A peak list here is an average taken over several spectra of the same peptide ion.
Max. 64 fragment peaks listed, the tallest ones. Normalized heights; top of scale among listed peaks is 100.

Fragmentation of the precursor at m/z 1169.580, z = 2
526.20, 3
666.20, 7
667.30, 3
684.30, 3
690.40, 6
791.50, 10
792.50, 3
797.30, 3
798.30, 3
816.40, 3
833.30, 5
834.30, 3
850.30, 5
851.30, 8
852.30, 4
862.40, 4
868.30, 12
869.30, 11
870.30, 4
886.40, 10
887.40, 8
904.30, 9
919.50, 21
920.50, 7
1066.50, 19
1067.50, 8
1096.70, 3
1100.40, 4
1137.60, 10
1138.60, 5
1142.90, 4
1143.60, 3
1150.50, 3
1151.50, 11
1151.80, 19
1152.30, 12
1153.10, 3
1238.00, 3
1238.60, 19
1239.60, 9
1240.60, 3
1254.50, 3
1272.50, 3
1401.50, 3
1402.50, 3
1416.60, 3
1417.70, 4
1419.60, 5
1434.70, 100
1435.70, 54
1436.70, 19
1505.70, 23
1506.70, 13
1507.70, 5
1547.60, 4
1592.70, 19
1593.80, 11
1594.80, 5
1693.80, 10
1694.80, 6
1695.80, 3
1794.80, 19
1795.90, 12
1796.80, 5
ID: NNDTVTTSAPVTAFGATTTNNIK
Confidence: firm
PTMs: none | Molecular formula: C98H160N28O38 | Calculated monoisotopic mass: 2337.1448 Da | Bonds covered: 12 of 22 | Organism: Escherichia coli | Order not fixed by the main ion series: N1-V5, P10-V11, T18-K23
What each peak is: b5-H2O 526.20 | y6 690.40 | y7 791.50 | y7 isotope 792.50 | b8-NH3 816.40 | b8 833.30 | b8 isotope 834.30 | y8 862.40 | b9-H2O 886.40 | b9 904.30 | y9 919.50 | y9 isotope 920.50 | y10 1066.50 | y10 isotope 1067.50 | b11 1100.40 | y11 1137.60 | y11 isotope 1138.60 | y12 1238.60 | y12 isotope 1239.60 | b13-H2O 1254.50 | b13 1272.50 | y14-H2O 1416.60 | y14-NH3 1417.70 | b14 1419.60 | y14 1434.70 | y14 isotope 1435.70 | y15 1505.70 | y15 isotope 1506.70 | b16 1547.60 | y16 1592.70 | y16 isotope 1593.80 | y17 1693.80 | y17 isotope 1694.80 | y18 1794.80 | y18 isotope 1795.90

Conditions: The sample originates from Escherichia coli. These are CID spectra. MS2 resolution: low (0.5 m/z tolerance).